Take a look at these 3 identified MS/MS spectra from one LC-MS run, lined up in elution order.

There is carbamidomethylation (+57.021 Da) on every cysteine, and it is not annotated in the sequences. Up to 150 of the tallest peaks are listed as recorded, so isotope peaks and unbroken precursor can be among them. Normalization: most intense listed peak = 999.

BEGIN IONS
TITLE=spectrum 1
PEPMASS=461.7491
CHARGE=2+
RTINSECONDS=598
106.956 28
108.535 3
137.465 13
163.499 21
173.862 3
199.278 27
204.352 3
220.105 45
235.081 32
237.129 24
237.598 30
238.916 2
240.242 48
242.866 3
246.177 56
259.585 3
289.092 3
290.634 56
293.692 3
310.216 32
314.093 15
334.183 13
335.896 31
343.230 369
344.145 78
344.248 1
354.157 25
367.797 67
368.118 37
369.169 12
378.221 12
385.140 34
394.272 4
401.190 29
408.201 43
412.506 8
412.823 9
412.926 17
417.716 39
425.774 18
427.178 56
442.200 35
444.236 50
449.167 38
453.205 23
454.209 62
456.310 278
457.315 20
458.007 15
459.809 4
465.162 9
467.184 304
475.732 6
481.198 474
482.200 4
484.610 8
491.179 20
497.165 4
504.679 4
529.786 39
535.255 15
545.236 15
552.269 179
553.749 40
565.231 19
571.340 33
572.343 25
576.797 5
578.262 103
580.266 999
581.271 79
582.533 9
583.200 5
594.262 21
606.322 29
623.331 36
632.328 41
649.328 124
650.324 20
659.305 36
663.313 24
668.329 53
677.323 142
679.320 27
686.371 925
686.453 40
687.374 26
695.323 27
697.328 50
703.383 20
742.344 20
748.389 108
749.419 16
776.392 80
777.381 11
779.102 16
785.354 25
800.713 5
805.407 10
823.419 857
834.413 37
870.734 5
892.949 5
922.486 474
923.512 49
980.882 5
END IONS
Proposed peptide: VHDDIPVK [99%]
Elemental formula: C41H67N11O13
Peak identities:
237.129 b2+
246.177 y2+
290.634 b5++
343.230 y3+
368.118 HDD internal
449.167 b4-H2O+
456.310 y4+
457.315 y4+ isotope
467.184 b4+
481.198 HDDI internal
482.200 HDDI internal isotope
552.269 a5+
571.340 y5+
572.343 y5+ isotope
580.266 b5+
581.271 b5+ isotope
649.328 a6+
659.305 b6-H2O+
677.323 b6+
686.371 y6+
687.374 y6+ isotope
748.389 a7+
776.392 b7+
805.407 y7-H2O+
823.419 y7+
922.486 precursor+

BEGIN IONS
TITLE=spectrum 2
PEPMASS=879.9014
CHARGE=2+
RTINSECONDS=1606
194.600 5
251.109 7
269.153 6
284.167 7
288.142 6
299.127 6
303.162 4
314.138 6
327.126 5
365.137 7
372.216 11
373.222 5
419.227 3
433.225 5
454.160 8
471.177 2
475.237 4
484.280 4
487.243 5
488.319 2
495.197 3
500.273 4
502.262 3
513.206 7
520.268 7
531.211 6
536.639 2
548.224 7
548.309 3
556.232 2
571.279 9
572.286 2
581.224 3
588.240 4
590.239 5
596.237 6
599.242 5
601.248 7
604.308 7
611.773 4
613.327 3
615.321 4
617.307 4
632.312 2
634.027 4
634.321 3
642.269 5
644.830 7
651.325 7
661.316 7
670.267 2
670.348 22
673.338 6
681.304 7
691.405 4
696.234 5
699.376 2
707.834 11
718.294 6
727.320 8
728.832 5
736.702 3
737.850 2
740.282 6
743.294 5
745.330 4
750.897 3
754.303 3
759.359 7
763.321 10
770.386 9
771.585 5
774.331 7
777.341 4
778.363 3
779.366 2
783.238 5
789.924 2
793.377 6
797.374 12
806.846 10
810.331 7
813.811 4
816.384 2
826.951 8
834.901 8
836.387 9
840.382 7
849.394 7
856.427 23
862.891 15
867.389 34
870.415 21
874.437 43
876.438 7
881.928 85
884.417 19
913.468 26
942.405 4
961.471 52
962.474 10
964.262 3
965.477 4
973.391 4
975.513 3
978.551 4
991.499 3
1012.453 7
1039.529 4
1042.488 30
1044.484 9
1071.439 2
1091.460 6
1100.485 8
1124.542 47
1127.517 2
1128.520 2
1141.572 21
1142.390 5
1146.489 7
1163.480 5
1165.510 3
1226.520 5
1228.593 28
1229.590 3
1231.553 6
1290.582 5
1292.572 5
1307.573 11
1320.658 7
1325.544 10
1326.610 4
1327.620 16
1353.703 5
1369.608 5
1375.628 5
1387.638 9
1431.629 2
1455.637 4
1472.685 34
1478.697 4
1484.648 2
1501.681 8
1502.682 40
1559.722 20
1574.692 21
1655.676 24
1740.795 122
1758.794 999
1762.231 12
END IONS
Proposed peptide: EQSWSVEGWGETVHK [90%]
Elemental formula: C78H111N21O26
Peak identities:
284.167 y2+
327.126 b3-H2O+
484.280 y4+
513.206 b4-H2O+
531.211 b4+
571.279 y10++
613.327 y5+
670.348 y6+
707.834 y12++
806.846 b14++
856.427 y7+
1042.488 y9+
1071.439 b9-H2O+
1124.542 y10-NH3+
1141.572 y10+
1146.489 b10+
1228.593 y11+
1229.590 y11+ isotope
1484.648 y13-NH3+
1501.681 y13+
1758.794 precursor+
Probable co-eluting peptide: ATIFSNYSPYNQPQK, charge 2, m/z 879.42; its peaks: b6+ 634.321, b7+ 797.374, y7+ 874.437, y8+ 961.471

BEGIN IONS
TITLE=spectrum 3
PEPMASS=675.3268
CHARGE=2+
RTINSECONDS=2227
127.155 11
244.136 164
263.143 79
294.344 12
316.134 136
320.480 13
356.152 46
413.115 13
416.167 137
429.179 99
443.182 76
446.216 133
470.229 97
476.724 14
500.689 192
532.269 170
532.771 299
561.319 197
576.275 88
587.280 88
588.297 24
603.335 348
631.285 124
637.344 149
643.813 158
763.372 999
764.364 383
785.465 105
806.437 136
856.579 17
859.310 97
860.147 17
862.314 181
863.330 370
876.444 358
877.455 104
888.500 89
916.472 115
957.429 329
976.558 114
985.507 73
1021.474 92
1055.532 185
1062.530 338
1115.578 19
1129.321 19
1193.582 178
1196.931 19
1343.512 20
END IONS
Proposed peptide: SAEWICDILSR [90%]
Elemental formula: C58H92N16O19S
Peak identities:
244.136 y2-H2O+
587.280 b5+
603.335 y5+
763.372 y6+
876.444 y7+
877.455 y7+ isotope
957.429 b8-H2O+
1062.530 y8+

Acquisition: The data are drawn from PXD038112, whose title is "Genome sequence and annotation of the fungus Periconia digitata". This sample is of Periconia digitata origin. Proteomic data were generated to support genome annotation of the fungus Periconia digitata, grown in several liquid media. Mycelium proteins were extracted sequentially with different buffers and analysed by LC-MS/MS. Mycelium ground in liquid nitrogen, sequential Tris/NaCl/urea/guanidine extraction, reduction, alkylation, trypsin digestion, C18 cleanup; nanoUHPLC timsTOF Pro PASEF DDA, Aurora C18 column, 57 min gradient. Digested with trypsin. The experiment used timsTOF Pro as its mass spectrometer.